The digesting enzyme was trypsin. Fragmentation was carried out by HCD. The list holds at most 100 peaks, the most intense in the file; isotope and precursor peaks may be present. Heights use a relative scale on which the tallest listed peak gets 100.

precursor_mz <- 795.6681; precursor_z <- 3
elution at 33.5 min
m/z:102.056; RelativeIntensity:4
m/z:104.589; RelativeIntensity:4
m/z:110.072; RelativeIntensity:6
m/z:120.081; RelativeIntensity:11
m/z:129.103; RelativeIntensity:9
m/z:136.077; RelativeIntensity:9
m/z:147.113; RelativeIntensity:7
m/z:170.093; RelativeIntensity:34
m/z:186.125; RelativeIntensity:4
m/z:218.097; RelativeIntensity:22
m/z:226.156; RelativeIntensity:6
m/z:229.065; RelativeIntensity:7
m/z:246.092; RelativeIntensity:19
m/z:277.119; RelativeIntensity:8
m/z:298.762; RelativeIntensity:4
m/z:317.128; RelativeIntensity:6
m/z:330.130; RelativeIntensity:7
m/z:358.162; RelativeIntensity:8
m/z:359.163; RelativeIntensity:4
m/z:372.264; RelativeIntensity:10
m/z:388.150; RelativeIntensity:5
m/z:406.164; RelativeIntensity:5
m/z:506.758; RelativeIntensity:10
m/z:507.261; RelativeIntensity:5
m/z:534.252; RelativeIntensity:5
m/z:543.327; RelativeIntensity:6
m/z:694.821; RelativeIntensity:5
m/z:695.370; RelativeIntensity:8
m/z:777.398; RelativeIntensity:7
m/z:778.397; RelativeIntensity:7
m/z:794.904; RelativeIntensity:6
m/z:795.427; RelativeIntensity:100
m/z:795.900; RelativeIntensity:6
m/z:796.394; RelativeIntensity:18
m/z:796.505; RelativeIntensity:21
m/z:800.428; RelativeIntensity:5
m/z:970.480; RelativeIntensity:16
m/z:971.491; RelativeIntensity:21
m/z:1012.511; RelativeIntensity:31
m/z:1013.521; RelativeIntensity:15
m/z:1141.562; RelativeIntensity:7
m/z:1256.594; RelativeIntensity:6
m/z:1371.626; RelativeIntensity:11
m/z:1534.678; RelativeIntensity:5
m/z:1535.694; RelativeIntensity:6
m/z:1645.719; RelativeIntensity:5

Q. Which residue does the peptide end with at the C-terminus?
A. Lysine (K).

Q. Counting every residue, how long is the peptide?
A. Length: 20 residues.

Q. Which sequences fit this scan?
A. NMAEEFEYDDEPDEQGNPKK
Chance of being right: 0.99

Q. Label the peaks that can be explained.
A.
1012.511 → y9
218.097 → a2
246.092 → b2
1013.521 → y9 M+1
1371.626 → y12
120.081 → immonium F
506.758 → y9(2+)
372.264 → y3
129.103 → y1-18
136.077 → immonium Y
277.119 → int. EF
147.113 → y1
229.065 → b2-17
1141.562 → y10
330.130 → int. AEE
226.156 → int. PK
1256.594 → y11
1535.694 → y13 M+1
543.327 → y5
317.128 → b3
1534.678 → y13
800.428 → y7
388.150 → int. EEF-18
507.261 → y9(2+) M+1
406.164 → int. EEF
1645.719 → y14-18
102.056 → immonium E

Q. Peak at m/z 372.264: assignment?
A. The identity of the m/z 372.264 peak is y3: the last 3 residues (PKK), charge 1+.